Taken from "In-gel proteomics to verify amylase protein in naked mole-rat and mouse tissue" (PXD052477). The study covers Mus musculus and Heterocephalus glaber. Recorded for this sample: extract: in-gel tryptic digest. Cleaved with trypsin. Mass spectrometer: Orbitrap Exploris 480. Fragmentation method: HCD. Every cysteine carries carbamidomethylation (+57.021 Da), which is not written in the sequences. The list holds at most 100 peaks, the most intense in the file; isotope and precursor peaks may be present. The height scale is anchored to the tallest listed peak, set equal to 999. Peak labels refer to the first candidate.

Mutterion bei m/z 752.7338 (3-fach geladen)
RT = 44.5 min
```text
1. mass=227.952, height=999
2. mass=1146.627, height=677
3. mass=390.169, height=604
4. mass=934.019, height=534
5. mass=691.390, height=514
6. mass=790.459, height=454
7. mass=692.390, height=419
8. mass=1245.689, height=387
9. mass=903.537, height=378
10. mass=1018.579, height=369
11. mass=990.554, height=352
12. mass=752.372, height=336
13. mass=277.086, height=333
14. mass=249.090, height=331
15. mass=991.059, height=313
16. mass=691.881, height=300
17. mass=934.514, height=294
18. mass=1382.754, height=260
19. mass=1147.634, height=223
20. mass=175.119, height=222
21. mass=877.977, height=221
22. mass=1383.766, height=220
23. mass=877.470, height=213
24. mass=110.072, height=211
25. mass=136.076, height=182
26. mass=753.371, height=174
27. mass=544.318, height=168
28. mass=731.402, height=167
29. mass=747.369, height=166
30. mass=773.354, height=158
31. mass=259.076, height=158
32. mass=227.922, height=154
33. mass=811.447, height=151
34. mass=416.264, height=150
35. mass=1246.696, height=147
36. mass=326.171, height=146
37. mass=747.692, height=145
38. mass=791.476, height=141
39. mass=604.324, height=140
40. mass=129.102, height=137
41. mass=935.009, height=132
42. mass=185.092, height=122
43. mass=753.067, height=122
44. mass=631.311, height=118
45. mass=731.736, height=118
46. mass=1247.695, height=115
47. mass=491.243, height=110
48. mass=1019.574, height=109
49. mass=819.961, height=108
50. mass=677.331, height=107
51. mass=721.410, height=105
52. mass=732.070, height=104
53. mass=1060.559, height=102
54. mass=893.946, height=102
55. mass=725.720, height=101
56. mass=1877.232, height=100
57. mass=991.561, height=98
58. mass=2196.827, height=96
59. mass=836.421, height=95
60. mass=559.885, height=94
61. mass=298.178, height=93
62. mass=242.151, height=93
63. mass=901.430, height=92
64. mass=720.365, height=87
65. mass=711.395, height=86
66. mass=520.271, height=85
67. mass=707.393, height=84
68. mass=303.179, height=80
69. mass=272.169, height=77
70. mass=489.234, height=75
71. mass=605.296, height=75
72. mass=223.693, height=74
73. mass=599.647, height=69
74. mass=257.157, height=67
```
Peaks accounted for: 175.119 [y1], 303.179 [y2], 416.264 [y3], 544.318 [y4], 691.390 [y5], 790.459 [y6], 903.537 [y7], 1018.579 [y8], 1146.627 [y9], 1245.689 [y10], 1382.754 [y11], 691.881 [y11^2], 819.961 [y13^2], 877.470 [y14^2], 934.019 [y15^2], 990.554 [y16^2], 277.086 [b2], 390.169 [b3], 677.331 [b11^2], 811.447 [y13-NH3^2], 259.076 [b2-H2O], 326.171 [b3-CH4SO], 249.090 [a2], 731.402 [prec-CH4SO^3], 242.151 [int(QL)], 110.072 [imm. H], 692.390 [y5 13C], 731.736 [prec-CH4SO^3 13C], 732.070 [prec-CH4SO^3 13C2], 877.977 [y14^2 13C], 934.514 [y15^2 13C], 935.009 [y15^2 13C2], 991.059 [y16^2 13C], 991.561 [y16^2 13C2], 1019.574 [y8 13C], 1147.634 [y9 13C], 1246.696 [y10 13C], 1247.695 [y10 13C2], 1383.766 [y11 13C]
Peptide call: M[Oxidation]ELLDQKHVQDIVFQLQR
Confidence: firm
Formula: C99H162N28O30S; Mass error: +2.8 ppm; Backbone bonds with an ion: 15 of 17; Source protein: PRKCA-binding protein (Pick1, Q62083); Residues: 319-336; Organism: Mus musculus; Neutral mass: 2255.180 Da; Order taken from the database: M1-E2, Q6-K7